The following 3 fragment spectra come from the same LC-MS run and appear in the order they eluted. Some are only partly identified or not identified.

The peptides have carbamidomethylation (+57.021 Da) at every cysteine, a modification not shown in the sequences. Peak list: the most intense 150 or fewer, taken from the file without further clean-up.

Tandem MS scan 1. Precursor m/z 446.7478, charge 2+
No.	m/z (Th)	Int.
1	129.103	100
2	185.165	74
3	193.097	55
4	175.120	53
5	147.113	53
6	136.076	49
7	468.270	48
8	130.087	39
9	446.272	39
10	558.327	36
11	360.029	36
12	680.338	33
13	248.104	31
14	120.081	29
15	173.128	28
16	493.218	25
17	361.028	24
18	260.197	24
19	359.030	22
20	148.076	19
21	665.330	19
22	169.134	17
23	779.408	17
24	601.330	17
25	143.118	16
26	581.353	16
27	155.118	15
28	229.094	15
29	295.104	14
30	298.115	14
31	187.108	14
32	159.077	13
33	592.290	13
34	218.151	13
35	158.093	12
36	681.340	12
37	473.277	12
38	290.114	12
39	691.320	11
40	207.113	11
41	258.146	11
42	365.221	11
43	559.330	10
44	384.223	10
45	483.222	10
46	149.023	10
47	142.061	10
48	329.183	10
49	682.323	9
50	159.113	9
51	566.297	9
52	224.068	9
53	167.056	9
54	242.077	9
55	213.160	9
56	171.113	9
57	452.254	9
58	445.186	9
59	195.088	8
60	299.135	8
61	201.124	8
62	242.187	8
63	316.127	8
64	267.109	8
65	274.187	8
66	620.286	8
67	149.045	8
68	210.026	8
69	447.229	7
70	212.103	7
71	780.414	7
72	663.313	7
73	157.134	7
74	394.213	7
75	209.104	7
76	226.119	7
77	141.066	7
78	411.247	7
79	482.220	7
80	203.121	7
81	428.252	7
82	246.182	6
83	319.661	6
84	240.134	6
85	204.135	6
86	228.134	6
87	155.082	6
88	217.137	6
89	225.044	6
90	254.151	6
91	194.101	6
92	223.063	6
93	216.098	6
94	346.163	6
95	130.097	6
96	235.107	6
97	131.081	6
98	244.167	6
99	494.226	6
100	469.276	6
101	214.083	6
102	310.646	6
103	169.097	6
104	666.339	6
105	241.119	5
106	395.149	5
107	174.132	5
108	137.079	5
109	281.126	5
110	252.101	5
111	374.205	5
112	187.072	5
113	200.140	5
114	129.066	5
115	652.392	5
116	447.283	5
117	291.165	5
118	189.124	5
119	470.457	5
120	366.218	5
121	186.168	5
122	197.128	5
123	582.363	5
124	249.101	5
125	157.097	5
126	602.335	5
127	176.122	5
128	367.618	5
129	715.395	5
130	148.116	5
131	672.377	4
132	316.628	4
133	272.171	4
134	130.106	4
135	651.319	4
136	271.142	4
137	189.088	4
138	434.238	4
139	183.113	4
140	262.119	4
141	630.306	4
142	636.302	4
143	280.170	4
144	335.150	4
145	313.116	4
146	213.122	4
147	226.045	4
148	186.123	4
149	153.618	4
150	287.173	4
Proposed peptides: {"IVNNSFAK": 0.98}
Peak identities:
120.081: Imm-F
129.103: y1-H2O
130.087: y1-NH3
130.106: y1-H2O iso1
147.113: y1
148.116: y1 iso1
185.165: a2
186.168: a2 iso1
200.140: y2-H2O
201.124: y2-NH3
213.160: b2
218.151: y2
298.115: int. NNS-H2O
316.127: int. NNS
365.221: y3
434.238: y4-H2O
452.254: y4
566.297: y5
663.313: y6-NH3
680.338: y6
681.340: y6 iso1
779.408: y7
780.414: y7 iso1

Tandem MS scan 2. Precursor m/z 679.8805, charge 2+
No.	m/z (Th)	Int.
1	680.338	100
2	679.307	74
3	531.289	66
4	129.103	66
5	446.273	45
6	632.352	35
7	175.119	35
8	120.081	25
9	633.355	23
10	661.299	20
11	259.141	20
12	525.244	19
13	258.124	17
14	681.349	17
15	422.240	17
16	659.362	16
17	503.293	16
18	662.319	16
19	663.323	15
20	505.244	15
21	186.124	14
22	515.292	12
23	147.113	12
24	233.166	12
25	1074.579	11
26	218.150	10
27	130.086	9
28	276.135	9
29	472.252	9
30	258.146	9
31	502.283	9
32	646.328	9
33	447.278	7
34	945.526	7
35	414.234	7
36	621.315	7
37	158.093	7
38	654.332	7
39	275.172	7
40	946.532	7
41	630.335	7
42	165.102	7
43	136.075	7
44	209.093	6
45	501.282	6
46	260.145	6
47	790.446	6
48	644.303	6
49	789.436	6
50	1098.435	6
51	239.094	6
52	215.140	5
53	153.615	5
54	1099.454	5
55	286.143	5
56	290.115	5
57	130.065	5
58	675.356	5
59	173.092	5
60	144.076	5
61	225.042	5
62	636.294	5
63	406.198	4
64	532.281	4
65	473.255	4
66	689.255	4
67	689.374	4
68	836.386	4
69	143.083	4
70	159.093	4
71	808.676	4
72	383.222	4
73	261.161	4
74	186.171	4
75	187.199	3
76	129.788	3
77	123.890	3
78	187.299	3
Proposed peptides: no peptide assigned

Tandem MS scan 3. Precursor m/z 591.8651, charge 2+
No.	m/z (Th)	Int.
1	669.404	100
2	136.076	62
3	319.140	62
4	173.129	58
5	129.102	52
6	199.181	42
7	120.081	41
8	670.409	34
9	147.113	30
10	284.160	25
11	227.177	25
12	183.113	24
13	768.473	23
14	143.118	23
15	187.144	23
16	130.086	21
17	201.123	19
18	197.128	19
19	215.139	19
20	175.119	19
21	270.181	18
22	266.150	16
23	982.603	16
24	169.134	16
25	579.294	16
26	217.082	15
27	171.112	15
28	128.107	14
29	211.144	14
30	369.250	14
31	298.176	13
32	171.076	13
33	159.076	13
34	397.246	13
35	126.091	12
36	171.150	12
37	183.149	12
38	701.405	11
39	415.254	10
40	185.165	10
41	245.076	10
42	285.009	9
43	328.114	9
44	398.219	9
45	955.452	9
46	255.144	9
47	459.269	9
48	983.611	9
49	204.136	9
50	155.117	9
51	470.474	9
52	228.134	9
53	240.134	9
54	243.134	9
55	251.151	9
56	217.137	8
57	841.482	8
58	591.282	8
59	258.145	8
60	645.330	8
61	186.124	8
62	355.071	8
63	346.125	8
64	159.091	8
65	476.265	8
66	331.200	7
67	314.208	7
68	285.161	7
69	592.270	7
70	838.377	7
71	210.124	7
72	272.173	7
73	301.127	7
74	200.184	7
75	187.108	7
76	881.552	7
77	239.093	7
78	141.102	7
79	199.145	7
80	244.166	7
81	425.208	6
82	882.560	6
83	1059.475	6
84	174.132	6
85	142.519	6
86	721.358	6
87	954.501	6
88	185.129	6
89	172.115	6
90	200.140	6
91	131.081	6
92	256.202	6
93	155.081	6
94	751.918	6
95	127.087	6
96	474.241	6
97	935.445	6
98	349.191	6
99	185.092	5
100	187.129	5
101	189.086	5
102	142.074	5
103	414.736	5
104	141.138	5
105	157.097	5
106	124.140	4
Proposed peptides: {"VTTIVPIIGNR": 0.95}
Peak identities:
173.129: a2
174.132: a2 iso1
175.119: y1
183.113: b2-H2O
201.123: b2
284.160: b3-H2O
285.161: b3-H2O iso1
314.208: int. TIV
397.246: b4-H2O
415.254: b4
459.269: y4
669.404: y6
670.409: y6 iso1
768.473: y7
881.552: y8
882.560: y8 iso1
982.603: y9
983.611: y9 iso1

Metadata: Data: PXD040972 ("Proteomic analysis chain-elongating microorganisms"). Sample details: organism: Clostridium kluyveri-dominated enrichment culture; material: cell pellet; medium: mineral medium. The digestion used trypsin. Instrument: Q Exactive, HCD.